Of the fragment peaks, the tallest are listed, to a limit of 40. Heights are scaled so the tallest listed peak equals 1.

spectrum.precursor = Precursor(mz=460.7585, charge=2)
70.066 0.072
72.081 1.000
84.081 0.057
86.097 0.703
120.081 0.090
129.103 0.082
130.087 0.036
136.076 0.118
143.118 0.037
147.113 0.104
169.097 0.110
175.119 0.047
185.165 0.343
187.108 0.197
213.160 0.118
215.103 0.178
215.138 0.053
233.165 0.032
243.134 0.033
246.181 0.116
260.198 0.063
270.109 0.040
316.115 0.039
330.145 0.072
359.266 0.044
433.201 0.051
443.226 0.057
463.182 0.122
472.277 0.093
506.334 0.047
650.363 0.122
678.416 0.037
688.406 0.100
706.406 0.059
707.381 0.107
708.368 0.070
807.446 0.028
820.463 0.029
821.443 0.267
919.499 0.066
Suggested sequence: VDT[Formyl]AFIVK
Reliability: 0.90
Modified residues: formylation on T3 | Elemental formula: C43H69N9O13 | Calculated monoisotopic mass: 919.5015 Da | Mass error: +1.0 ppm | Bond coverage: 6 of 7 | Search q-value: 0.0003
Assigned peaks:
* 147.11 = y_1
* 246.18 = y_2
* 359.27 = y_3
* 506.33 = y_4
* 706.41 = y_6
* 821.44 = y_7
* 215.10 = b_2
* 129.10 = y_1-18
* 130.09 = y_1-17
* 688.41 = y_6-18
* 187.11 = a_2
* 185.17 = internal-IV-28
* 213.16 = internal-IV
* 316.12 = internal-DT[Formyl]A
* 463.18 = internal-DT[Formyl]AF
* 72.08 = immonium V
* 84.08 = immonium K-17
* 86.10 = immonium L/I
* 120.08 = immonium F

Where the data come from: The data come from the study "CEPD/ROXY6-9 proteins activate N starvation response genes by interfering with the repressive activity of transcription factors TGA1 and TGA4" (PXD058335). Sample from Arabidopsis thaliana. Experimental condition: strain: Col-0; material: root; treatment: biotin 150 µM, 1 h; extract: streptavidin pull-down of biotinylated proteins. Digest: trypsin. The spectra were recorded on Q Exactive HF. The software merged each recognised isotope cluster into one peak at charge 1.